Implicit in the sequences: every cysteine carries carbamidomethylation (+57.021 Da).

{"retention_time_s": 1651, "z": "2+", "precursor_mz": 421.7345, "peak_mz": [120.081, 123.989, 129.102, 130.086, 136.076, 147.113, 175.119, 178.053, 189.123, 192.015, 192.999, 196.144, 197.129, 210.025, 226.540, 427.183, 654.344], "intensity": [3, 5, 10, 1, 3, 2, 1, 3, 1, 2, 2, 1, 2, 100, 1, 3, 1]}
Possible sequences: none found

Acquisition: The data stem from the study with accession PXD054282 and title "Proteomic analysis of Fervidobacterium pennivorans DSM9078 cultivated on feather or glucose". Material from Fervidobacterium pennivorans DSM 9078 was analysed. Sample conditions: strain: DSM 9078; genome: CP003260. Protease for the digest: trypsin. Measurements were performed with Orbitrap Exploris 480 as the instrument.